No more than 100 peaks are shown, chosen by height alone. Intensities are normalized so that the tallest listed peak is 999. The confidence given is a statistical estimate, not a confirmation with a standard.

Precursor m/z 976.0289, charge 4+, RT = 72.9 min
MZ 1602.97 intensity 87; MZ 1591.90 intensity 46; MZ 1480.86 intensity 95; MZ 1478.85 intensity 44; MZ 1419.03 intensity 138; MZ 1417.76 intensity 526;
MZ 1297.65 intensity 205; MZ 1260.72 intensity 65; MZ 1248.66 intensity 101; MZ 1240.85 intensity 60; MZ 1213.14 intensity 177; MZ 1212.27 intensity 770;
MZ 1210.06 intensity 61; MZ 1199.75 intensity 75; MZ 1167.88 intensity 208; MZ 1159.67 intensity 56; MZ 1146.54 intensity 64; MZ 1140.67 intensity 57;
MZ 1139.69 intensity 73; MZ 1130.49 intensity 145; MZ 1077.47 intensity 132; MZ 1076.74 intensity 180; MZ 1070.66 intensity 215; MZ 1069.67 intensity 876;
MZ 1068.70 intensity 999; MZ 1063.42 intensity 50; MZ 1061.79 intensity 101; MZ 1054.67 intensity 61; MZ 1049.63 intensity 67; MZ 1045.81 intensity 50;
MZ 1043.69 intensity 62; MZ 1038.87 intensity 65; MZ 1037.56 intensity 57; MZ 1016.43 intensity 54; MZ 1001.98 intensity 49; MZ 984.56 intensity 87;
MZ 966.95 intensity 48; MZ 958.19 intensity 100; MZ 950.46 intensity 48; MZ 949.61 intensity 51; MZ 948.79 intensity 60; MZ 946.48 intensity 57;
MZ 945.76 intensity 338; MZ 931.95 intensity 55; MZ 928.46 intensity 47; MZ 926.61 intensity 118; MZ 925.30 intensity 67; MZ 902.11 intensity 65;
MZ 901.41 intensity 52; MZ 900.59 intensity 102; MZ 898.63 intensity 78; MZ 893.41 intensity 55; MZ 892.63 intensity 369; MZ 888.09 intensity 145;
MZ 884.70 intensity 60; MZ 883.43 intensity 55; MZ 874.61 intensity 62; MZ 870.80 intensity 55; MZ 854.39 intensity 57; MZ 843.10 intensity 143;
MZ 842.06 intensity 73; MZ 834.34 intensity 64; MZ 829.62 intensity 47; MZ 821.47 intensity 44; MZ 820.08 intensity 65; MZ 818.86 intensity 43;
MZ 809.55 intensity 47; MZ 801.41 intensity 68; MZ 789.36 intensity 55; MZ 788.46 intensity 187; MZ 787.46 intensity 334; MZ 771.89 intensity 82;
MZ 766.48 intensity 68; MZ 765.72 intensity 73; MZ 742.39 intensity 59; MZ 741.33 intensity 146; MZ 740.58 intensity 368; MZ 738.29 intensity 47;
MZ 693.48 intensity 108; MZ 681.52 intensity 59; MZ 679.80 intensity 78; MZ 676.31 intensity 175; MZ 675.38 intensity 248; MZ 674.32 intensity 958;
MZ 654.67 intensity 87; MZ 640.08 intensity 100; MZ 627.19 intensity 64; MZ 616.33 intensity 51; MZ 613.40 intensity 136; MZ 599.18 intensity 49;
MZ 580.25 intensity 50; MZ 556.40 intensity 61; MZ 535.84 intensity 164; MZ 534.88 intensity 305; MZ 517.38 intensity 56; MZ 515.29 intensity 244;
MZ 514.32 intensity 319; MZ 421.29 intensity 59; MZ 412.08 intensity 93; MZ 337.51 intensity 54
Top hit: KLDPDGHVVVVTFWPHPLTVLAPDQAPALLC[Carbamidomethyl]PLER (very likely, 90%)
PTMs: carbamidomethylation on C31; Theoretical neutral mass: 3900.0760 Da; Precursor mass error: +2.7 ppm; Share of listed intensity explained: 32%; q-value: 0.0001; Residues the ladder does not order: K1-V11, F13-H16, P17-A22, P23-Q25, P27-A28, P32-R35
Fragment matches: y(4) = 514.32, y(9)^2 = 534.88, y(5) = 674.32, y(5) iso1 = 675.38, y(13)^2 = 740.58, y(6) = 787.46, y(6) iso1 = 788.46, y(7) = 900.59, y(7) iso1 = 901.41, y(19)^2 = 1037.56, y(9) = 1068.70, b(30)^3 = 1076.74, y(10) = 1139.69, y(10) iso1 = 1140.67, b(11) = 1159.67, b(12) = 1260.72

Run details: The sample under study is from Cutibacterium granulosum DSM 20700. The digestion used trypsin. Fragmentation was carried out by CID, with Orbitrap Fusion Lumos as the instrument. Expect fragment mass errors of up to 0.5 m/z.